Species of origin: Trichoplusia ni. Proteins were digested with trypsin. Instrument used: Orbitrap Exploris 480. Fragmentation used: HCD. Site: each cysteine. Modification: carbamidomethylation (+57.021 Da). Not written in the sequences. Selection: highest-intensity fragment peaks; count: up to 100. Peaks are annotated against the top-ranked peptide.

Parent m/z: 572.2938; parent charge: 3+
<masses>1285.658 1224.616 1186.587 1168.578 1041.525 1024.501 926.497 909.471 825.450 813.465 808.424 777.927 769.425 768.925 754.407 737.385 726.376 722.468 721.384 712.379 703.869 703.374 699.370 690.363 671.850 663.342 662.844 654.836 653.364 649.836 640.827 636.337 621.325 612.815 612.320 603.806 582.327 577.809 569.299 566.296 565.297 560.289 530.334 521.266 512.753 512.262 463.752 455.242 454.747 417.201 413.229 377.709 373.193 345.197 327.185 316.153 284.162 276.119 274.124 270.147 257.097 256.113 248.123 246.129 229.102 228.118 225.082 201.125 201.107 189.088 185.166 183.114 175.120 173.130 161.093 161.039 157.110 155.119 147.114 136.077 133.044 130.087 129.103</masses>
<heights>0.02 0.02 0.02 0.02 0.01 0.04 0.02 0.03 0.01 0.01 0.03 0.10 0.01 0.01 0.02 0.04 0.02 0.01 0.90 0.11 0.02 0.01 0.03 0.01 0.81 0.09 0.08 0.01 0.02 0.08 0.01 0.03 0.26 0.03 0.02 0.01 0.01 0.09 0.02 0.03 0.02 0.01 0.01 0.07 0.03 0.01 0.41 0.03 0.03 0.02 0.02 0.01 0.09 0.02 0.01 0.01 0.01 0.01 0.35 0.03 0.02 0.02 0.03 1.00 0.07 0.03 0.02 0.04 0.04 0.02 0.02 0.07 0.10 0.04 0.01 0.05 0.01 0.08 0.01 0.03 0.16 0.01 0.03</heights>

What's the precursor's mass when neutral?
1713.860 Da, the result of (m/z minus 1.00728) times 3.

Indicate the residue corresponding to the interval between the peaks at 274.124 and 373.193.
The difference is 99.069, which corresponds to valine (V), residue mass 99.068.

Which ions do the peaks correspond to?
175.12 is y1 +R, 582.33 is y5, 653.36 is y6 +A, 327.19 is y6^2+, 754.41 is y7 +T, 377.71 is y7^2+, 825.45 is y8 +A, 413.23 is y8^2+, 926.50 is y9 +T, 463.75 is y9^2+, 1041.53 is y10 +D, 521.27 is y10^2+, 577.81 is y11^2+ +L, 621.33 is y12^2+ +S, 671.85 is y13^2+ +T, 721.38 is y14^2+ +V, 777.93 is y15^2+ +L, 274.12 is b2 +CL, 373.19 is b3 +V, 157.11 is y1-18, 565.30 is y5-17, 636.34 is y6-17, 737.39 is y7-17, 808.42 is y8-17, 909.47 is y9-17, 454.75 is y9-18^2+, 455.24 is y9-17^2+, 1024.50 is y10-17, 512.26 is y10-18^2+, 512.75 is y10-17^2+, 569.30 is y11-17^2+, 1224.62 is y12-17, 612.32 is y12-18^2+, 612.82 is y12-17^2+, 662.84 is y13-18^2+, 663.34 is y13-17^2+, 712.38 is y14-18^2+, 768.93 is y15-18^2+, 256.11 is b2-18, 133.04 is a1, 246.13 is a2, 345.20 is a3, 566.30 is p-18^3+, 161.09 is int. TS-28, 173.13 is int. VT-28, 183.11 is int. VT-18, 189.09 is int. TS, 201.13 is int. VT, 316.15 is int. SLD, 417.20 is int. TSLD, 769.43 is y15-18^2+ 13C

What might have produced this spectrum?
{"CLVTSLDTATAGHGRR": "99%"}